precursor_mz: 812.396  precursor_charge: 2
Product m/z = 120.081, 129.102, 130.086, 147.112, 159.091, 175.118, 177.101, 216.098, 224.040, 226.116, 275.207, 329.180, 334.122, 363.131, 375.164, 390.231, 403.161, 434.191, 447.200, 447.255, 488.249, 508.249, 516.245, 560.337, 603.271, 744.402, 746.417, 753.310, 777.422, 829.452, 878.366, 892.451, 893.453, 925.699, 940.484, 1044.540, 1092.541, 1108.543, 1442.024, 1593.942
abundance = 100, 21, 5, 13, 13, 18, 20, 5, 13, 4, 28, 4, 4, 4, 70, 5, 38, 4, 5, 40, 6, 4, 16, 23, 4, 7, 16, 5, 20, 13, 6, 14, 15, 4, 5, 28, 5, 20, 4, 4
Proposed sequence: (pyro)-QSGFLSQM(ox)WIGDKK
Confidence: very high, 99%
Chemical formula: C73H110N18O22S | Calculated monoisotopic mass: 1622.7763 Da | Bonds covered: 10 of 13 | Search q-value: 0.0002 | Precursor neutral mass: 1622.777 Da
Peaks accounted for: 120.081: imm(F) | 375.164: a4 | 447.255: y4 | 403.161: b4 | 1044.540: y9-CH4SO | 275.207: y2 | 560.337: y5 | 129.102: y1-H2O | 1108.543: y9 | 746.417: y6 | 516.245: b5 | 893.453: y7 | 829.452: y7-CH4SO | 147.112: y1 | 159.091: imm(W) | 488.249: a5 | 878.366: b8 | 216.098: internal-SQ | 130.086: y1-NH3 | 390.231: y3 | 329.180: internal-LSQ | 603.271: b6 | 363.131: internal-SQM(ox) | 334.122: internal-M(ox)W

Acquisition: Protease for the digest: trypsin. Fragmentation | HCD.